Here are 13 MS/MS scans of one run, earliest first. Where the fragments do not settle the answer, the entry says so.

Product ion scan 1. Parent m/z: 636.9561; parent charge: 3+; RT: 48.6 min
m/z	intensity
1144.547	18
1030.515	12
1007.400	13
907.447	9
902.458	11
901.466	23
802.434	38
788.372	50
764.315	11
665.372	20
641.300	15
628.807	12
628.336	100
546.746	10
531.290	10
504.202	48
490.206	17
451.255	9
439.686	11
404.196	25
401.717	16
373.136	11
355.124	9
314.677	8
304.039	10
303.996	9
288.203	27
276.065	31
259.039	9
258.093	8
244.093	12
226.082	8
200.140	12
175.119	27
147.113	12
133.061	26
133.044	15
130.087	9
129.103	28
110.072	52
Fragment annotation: [(175.119, "y1 +R"), (288.203, "y2 +I"), (531.290, "y4 +NE"), (628.336, "y5 +P"), (314.677, "y5^2"), (788.372, "y6 +C(+57.02)"), (901.466, "y7 +I"), (1030.515, "y8 +E"), (1144.547, "y9 +N"), (641.300, "y10^2 +H"), (276.065, "b2 +DC(+57.02)"), (490.206, "b4 +IT"), (764.315, "b6 +HH"), (439.686, "b7^2 +N"), (1007.400, "b8 +E"), (504.202, "b8^2"), (226.082, "internal NE-18"), (244.093, "internal NE"), (258.093, "internal C(+57.02)P"), (110.072, "imm H"), (133.044, "imm C(cam)")]
Candidate: DC(+57.02)ITHHNEIC(+57.02)PNEIR with an M+1 precursor (prob. 99%)
Observed mass: 1907.846 Da (M+1 peak); Order taken from the database: D1-C2, I3-T4, N12-E13

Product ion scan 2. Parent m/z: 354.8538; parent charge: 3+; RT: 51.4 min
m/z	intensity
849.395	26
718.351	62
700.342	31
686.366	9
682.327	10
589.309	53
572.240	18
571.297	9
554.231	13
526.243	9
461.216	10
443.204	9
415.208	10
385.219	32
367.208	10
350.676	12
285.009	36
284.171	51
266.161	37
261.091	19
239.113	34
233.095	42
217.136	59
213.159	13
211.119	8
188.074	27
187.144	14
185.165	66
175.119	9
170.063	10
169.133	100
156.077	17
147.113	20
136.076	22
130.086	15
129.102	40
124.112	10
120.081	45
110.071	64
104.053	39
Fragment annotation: [(147.113, "y1 +K"), (284.171, "y2 +H"), (385.219, "y3 +T"), (589.309, "y5 +GF"), (718.351, "y6 +E"), (849.395, "y7 +M"), (213.159, "b2 +VL"), (129.102, "y1-18"), (130.086, "y1-17"), (266.161, "y2-18"), (367.208, "y3-18"), (571.297, "y5-18"), (700.342, "y6-18"), (350.676, "y6-18^2"), (185.165, "a2"), (211.119, "internal TH-28"), (233.095, "internal ME-28"), (239.113, "internal TH"), (261.091, "internal ME"), (443.204, "internal GFTH"), (104.053, "imm M"), (110.071, "imm H"), (120.081, "imm F")]
Candidate: VLMEGFTHK with an M+1 precursor (prob. 99%)
Observed mass: 1061.540 Da (M+1 peak); Order taken from the database: V1-L2, G5-F6

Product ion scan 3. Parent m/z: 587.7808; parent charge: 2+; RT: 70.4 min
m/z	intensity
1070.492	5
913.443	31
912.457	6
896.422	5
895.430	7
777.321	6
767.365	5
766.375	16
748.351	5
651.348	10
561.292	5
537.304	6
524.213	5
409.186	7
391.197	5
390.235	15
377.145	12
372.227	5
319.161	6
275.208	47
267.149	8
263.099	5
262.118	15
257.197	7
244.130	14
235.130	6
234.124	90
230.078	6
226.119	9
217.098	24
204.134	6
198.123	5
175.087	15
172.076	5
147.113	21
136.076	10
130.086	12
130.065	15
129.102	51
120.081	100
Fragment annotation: [(147.113, "y1 +K"), (275.208, "y2 +K"), (390.235, "y3 +N(+0.98)"), (537.304, "y4 +F"), (651.348, "y5 +N"), (766.375, "y6 +D"), (913.443, "y7 +F"), (262.118, "b2 +NF"), (409.186, "b3 +F"), (524.213, "b4 +D"), (129.102, "y1-18"), (130.086, "y1-17"), (257.197, "y2-18"), (372.227, "y3-18"), (895.430, "y7-18"), (896.422, "y7-17"), (234.124, "a2"), (230.078, "internal DN"), (244.130, "internal N(+0.98)K"), (377.145, "internal FDN"), (391.197, "internal FN(+0.98)K"), (120.081, "imm F")]
Candidate: NFFDNFN(+0.98)KK (prob. 99%)
Observed mass: 1173.547 Da; Order taken from the database: N1-F2

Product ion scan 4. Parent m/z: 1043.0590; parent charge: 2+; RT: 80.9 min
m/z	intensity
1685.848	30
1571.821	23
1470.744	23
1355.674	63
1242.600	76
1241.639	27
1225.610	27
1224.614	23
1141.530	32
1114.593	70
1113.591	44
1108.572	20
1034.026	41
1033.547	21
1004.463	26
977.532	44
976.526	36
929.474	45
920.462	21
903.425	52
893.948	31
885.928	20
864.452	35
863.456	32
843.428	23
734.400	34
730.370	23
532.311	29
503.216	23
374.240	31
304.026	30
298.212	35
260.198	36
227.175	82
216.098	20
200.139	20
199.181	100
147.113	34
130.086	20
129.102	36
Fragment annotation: [(147.113, "y1 +K"), (260.198, "y2 +I"), (374.240, "y3 +N"), (532.311, "y5 +SA"), (734.400, "y7 +TT"), (863.456, "y8 +E"), (976.526, "y9 +L"), (1113.591, "y10 +H"), (1241.639, "y11 +Q"), (1685.848, "y15"), (843.428, "y15^2"), (893.948, "y16^2 +T"), (929.474, "y17^2 +A"), (227.175, "b2 +LI"), (298.212, "b3 +A"), (730.370, "b7"), (1108.572, "b10 +IQH"), (129.102, "y1-18"), (130.086, "y1-17"), (1224.614, "y11-17"), (920.462, "y17-18^2"), (199.181, "a2"), (1033.547, "precursor-18^2"), (1034.026, "precursor-17^2"), (864.452, "y8 isotope"), (977.532, "y9 isotope"), (1114.593, "y10 isotope"), (1225.610, "y11-17 isotope")]
Candidate: LIATN(+0.98)TDIQHLETTSANIK with an M+1 precursor (prob. 85%)
Observed mass: 2084.103 Da (M+1 peak); Order taken from the database: N5-D7, S15-A16

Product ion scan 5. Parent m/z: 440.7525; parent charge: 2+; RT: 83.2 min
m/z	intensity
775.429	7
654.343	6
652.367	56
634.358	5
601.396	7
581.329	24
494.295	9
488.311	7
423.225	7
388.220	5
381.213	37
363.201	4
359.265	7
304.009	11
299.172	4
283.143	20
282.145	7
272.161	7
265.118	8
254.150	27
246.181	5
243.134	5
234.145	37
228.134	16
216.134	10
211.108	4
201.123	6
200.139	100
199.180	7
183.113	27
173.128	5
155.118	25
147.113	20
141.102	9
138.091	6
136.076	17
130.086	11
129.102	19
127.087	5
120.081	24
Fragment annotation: [(147.113, "y1 +K"), (234.145, "y2 +S"), (381.213, "y3 +F"), (494.295, "y4 +L"), (581.329, "y5 +S"), (652.367, "y6 +A"), (228.134, "b2 +NL"), (299.172, "b3 +A"), (129.102, "y1-18"), (130.086, "y1-17"), (216.134, "y2-18"), (363.201, "y3-18"), (634.358, "y6-18"), (211.108, "b2-17"), (282.145, "b3-17"), (200.139, "a2"), (173.128, "internal SL-28"), (183.113, "internal SL-18"), (201.123, "internal SL"), (254.150, "internal LAS-18"), (272.161, "internal LAS"), (120.081, "imm F")]
Candidate: NLASLFSK with an M+1 precursor (prob. 99%)
Observed mass: 879.490 Da (M+1 peak); Order taken from the database: N1-L2

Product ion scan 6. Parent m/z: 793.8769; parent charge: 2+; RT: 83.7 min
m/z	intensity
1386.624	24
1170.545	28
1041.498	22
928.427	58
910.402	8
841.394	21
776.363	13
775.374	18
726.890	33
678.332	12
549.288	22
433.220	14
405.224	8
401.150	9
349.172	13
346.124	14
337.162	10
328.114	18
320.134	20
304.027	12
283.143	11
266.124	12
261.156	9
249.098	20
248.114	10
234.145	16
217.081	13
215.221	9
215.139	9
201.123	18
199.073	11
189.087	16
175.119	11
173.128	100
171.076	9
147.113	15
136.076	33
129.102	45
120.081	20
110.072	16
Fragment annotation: [(147.113, "y1 +K"), (234.145, "y2 +S"), (349.172, "y3 +D"), (549.288, "y5 +SL"), (678.332, "y6 +E"), (841.394, "y7 +Y"), (928.427, "y8 +S"), (1041.498, "y9 +L"), (1170.545, "y10 +E"), (1386.624, "y12 +N(+0.98)T"), (201.123, "b2 +SL"), (129.102, "y1-18"), (173.128, "a2"), (189.087, "internal N(+0.98)T-28"), (199.073, "internal N(+0.98)T-18"), (217.081, "internal N(+0.98)T"), (328.114, "internal N(+0.98)TE-18"), (346.124, "internal N(+0.98)TE"), (136.076, "imm Y")]
Candidate: SLN(+0.98)TELSYESLDSK (prob. 90%)
Observed mass: 1585.739 Da; Order taken from the database: S1-L2, N3-T4, S10-L11

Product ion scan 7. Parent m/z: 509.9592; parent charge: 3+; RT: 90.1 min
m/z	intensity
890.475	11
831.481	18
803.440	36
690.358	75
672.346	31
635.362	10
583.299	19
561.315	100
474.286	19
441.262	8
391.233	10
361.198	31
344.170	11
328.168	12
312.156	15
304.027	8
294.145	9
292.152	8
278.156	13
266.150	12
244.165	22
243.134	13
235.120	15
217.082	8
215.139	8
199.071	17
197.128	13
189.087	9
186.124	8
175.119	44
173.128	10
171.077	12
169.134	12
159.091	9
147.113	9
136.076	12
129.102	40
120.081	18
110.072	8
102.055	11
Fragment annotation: [(147.113, "y1 +K"), (244.165, "y2 +P"), (391.233, "y3 +F"), (635.362, "y5 +ML"), (831.481, "y7 +PV"), (186.124, "b2 +GK"), (583.299, "b5 +YPH"), (292.152, "b5^2"), (129.102, "y1-18"), (110.072, "imm H"), (120.081, "imm F"), (136.076, "imm Y")]
Candidate: GKYPHIPVMLFPK with an M+1 precursor (prob. 99%)
Observed mass: 1526.856 Da (M+1 peak); Order taken from the database: G1-K2, Y3-H5, P7-V8, M9-L10

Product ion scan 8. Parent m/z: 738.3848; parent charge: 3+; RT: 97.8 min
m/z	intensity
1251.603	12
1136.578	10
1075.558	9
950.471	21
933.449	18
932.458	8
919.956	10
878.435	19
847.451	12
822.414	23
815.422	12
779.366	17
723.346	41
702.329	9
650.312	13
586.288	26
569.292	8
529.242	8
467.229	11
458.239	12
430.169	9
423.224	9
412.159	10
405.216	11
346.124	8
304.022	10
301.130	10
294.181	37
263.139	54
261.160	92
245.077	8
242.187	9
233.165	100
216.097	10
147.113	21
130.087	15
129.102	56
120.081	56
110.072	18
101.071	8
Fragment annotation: [(147.113, "y1 +K"), (294.181, "y2 +F"), (423.224, "y3 +E"), (586.288, "y4 +Y"), (723.346, "y5 +H"), (822.414, "y6 +V"), (950.471, "y7 +Q"), (1136.578, "y9 +SV"), (1251.603, "y10 +D"), (261.160, "b2 +FL"), (847.451, "b7"), (1075.558, "b9 +LD"), (129.102, "y1-18"), (130.087, "y1-17"), (405.216, "y3-18"), (932.458, "y7-18"), (933.449, "y7-17"), (467.229, "y7-17^2"), (233.165, "a2"), (242.187, "internal IK"), (245.077, "internal DE"), (301.130, "internal HY"), (346.124, "internal DET"), (412.159, "internal HYE-18"), (430.169, "internal HYE"), (529.242, "internal VHYE"), (101.071, "imm Q"), (110.072, "imm H"), (120.081, "imm F")]
Candidate: FLIKDETLDSVQVHYEFK with an M+2 precursor (prob. 99%)
Observed mass: 2212.133 Da (M+2 peak); Order taken from the database: F1-L2, I3-T7, S10-V11

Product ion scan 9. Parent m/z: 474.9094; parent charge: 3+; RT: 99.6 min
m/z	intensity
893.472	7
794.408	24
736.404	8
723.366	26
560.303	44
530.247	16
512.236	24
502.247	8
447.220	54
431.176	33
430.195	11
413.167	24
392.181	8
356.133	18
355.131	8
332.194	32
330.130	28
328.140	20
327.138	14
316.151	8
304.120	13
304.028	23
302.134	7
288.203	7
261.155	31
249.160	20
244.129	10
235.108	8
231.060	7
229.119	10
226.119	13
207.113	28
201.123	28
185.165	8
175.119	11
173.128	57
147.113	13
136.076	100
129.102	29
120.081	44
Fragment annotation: [(147.113, "y1 +K"), (261.155, "y2 +N"), (332.194, "y3 +A"), (447.220, "y4 +D"), (560.303, "y5 +I"), (723.366, "y6 +Y"), (794.408, "y7 +A"), (893.472, "y8 +V"), (201.123, "b2 +TV"), (316.151, "b3 +N(+0.98)"), (431.176, "b4 +D"), (530.247, "b5 +V"), (129.102, "y1-18"), (244.129, "y2-17"), (430.195, "y4-17"), (413.167, "b4-18"), (512.236, "b5-18"), (173.128, "a2"), (502.247, "a5"), (207.113, "internal AY-28"), (229.119, "internal ID"), (231.060, "internal N(+0.98)D"), (235.108, "internal AY"), (330.130, "internal VN(+0.98)D"), (392.181, "internal YID"), (136.076, "imm Y")]
Candidate: TVN(+0.98)DVVAYIDANK (prob. 99%)
Observed mass: 1421.706 Da; Order taken from the database: T1-V2

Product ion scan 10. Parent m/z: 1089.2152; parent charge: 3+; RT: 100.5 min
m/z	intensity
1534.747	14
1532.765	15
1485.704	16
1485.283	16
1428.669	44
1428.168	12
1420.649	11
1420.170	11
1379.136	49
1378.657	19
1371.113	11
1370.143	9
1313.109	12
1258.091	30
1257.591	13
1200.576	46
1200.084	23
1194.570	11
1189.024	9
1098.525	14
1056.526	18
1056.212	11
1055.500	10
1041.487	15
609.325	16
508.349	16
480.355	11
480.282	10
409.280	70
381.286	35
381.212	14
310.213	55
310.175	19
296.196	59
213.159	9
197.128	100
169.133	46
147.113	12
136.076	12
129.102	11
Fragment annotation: [(147.113, "y1 +K"), (310.175, "y2 +Y"), (381.212, "y3 +A"), (480.282, "y4 +V"), (609.325, "y5 +E"), (1055.500, "y9"), (1041.487, "y18^2"), (1200.084, "y21^2 +GFI"), (1257.591, "y22^2 +D"), (1428.168, "y25^2 +VNQ"), (197.128, "b2 +VP"), (296.196, "b3 +V"), (409.280, "b4 +I"), (508.349, "b5 +V"), (129.102, "y1-18"), (1194.570, "y10-17"), (1313.109, "y23-17^2"), (1370.143, "y24-17^2"), (169.133, "a2"), (381.286, "a4"), (480.355, "a5"), (213.159, "internal VI"), (310.213, "internal PVI"), (136.076, "imm Y"), (1200.576, "y21^2 isotope"), (1258.091, "y22^2 isotope"), (1428.669, "y25^2 isotope")]
Candidate: VPVIVNQDGFIC(+57.02)SHTAQSVRPFSDEVAYK with an M+2 precursor (prob. 70%) or VPVIVN(+0.98)QDGFIC(+57.02)SHTAQSVRPFSDEVAYK with an M+1 precursor (prob. 10%) or VPVIVNQ(+0.98)DGFIC(+57.02)SHTAQSVRPFSDEVAYK with an M+1 precursor (prob. 5%)
The extra dalton could be deamidation or an isotope peak.
Observed mass: 3264.624 Da (M+2 peak)

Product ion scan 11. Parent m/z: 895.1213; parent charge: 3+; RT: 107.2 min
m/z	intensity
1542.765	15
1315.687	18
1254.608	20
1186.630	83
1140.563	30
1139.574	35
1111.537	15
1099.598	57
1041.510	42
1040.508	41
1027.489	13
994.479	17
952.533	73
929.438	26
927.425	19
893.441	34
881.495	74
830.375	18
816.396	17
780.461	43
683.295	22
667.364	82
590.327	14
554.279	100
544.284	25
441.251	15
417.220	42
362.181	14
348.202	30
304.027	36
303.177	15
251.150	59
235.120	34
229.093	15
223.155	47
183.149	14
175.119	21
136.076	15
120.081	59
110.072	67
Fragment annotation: [(175.119, "y1 +R"), (303.177, "y2 +Q"), (417.220, "y3 +N"), (554.279, "y4 +H"), (667.364, "y5 +L"), (881.495, "y7 +TL"), (441.251, "y7^2"), (952.533, "y8 +A"), (1099.598, "y9 +F"), (1186.630, "y10 +S"), (1542.765, "y13 +NNQ"), (348.202, "b3 +IPH"), (590.327, "b5 +LE"), (893.441, "b8 +STD"), (1040.508, "b9 +F"), (1139.574, "b10 +V"), (994.479, "y17-17^2"), (183.149, "a2"), (223.155, "internal HL-28"), (229.093, "internal NN"), (235.120, "internal PH"), (251.150, "internal HL"), (110.072, "imm H"), (120.081, "imm F"), (1041.510, "b9 isotope")]
Candidate: IPHLESTDFVNNQSFATLLHNQR with an M+2 precursor (prob. 95%)
Observed mass: 2682.342 Da (M+2 peak); Order taken from the database: I1-H3, L4-E5, S6-D8, N11-Q13, T17-L18

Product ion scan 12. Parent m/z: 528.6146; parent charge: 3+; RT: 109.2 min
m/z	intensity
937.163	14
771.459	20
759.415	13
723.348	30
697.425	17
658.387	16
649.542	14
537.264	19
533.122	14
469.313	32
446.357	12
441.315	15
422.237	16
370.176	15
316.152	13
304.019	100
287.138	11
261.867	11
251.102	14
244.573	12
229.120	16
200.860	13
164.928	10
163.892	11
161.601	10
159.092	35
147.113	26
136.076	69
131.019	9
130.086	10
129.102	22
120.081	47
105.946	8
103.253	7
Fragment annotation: [(147.113, "y1 +K"), (422.237, "y4 +AGF"), (537.264, "y5 +D"), (723.348, "y6 +W"), (469.313, "b5"), (697.425, "b7 +LD"), (129.102, "y1-18"), (130.086, "y1-17"), (441.315, "a5"), (229.120, "internal LD"), (120.081, "imm F"), (136.076, "imm Y"), (159.092, "imm W")]
Candidate: KGIVALDYWDAGFK with an M+1 precursor (prob. 90%)
Observed mass: 1582.822 Da (M+1 peak); Order taken from the database: K1-A5, L6-D7, A11-F13

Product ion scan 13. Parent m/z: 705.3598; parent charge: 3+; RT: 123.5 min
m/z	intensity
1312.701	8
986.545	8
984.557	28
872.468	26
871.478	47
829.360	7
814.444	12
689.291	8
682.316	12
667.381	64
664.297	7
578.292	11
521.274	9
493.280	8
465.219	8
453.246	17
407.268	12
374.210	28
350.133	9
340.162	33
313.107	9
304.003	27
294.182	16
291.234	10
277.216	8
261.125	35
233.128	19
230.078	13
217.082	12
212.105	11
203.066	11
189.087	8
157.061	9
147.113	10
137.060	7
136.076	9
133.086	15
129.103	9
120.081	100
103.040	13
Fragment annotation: [(147.113, "y1 +K"), (294.182, "y2 +F"), (407.268, "y3 +I"), (667.381, "y5 +PY"), (814.444, "y6 +F"), (871.478, "y7 +G"), (984.557, "y8 +L"), (1312.701, "y11 +N(+0.98)NV"), (203.066, "b2 +SD"), (350.133, "b3 +F"), (689.291, "b6 +PNQ"), (129.103, "y1-18"), (212.105, "internal PN"), (230.078, "internal N(+0.98)N"), (233.128, "internal PY-28"), (261.125, "internal PY"), (340.162, "internal PNQ"), (374.210, "internal PYI"), (453.246, "internal PNQI"), (521.274, "internal FPYI"), (682.316, "internal PNQIN(+0.98)N"), (120.081, "imm F"), (136.076, "imm Y")]
Candidate: SDFPNQIN(+0.98)NVLGFPYIFK (prob. 45%) or SDFPNQINN(+0.98)VLGFPYIFK (prob. 45%)
Observed mass: 2113.058 Da

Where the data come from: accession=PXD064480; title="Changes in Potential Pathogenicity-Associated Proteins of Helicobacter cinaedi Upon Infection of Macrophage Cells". Species sampled: Helicobacter cinaedi CCUG 18818 = ATCC BAA-847. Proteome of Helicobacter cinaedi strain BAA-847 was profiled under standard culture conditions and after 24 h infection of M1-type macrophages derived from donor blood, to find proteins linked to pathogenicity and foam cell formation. Sample conditions: strain: ATCC BAA-847. Protease used: trypsin. Note that the instrument was Q Exactive HF.